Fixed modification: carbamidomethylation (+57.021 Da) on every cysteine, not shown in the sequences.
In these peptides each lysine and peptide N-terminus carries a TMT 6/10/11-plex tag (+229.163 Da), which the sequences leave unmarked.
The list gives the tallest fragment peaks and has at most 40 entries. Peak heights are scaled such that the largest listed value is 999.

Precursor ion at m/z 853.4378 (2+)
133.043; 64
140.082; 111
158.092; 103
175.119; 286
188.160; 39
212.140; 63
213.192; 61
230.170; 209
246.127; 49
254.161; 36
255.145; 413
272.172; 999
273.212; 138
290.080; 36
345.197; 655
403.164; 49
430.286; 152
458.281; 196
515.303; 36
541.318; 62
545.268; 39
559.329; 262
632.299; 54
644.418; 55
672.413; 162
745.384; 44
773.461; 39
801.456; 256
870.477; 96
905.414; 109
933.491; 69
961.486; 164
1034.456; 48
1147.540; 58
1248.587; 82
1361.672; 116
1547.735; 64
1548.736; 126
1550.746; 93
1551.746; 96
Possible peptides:
1. DITLECISSGEPR (confidence 0.99)
Mods: only the fixed ones; Monoisotopic mass: 1704.8555 Da; Error: +3.2 ppm; Intensity explained: 83%; Backbone bonds with an ion: 10 of 12; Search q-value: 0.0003; Source protein: Basement membrane-specific heparan sulfate proteoglycan core protein (Hspg2, Q05793); Protein positions: 2451-2463; Taxon: Mus musculus; Precursor neutral mass: 1704.861 Da; Order taken from the database: S9-E11
Fragment matches: 272.17 is y2; 345.20 is b1; 255.15 is y2-NH3; 175.12 is y1; 559.33 is b3; 801.46 is b5; 230.17 is cleaved tag; 458.28 is b2; 961.49 is b6; 672.41 is b4; 430.29 is a2; 1361.67 is y12; 905.41 is y8; 158.09 is y1-NH3; 1248.59 is y11; 933.49 is a6; 133.04 is imm C(cam); 541.32 is b3-H2O; 1147.54 is y10; 644.42 is a4; 632.30 is y6; 403.16 is internal LEC; 1034.46 is y9; 745.38 is y7; 773.46 is a5; 545.27 is y5; 254.16 is y2-H2O; 290.08 is internal EC

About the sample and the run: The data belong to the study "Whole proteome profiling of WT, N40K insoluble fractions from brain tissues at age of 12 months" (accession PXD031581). Taxon: Mus musculus. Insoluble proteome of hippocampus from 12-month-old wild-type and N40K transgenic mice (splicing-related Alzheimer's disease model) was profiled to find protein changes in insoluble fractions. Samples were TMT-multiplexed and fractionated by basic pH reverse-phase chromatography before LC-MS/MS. Recorded for this sample: run type: fraction series; material: hippocampus; time: 12 months of age; extract: RIPA-insoluble fraction (8 M urea, 2% SDS); tmt mix: wild type and N40K transgenic; fraction: 32. Protease used: trypsin. Run on Q Exactive HF, fragmented with HCD.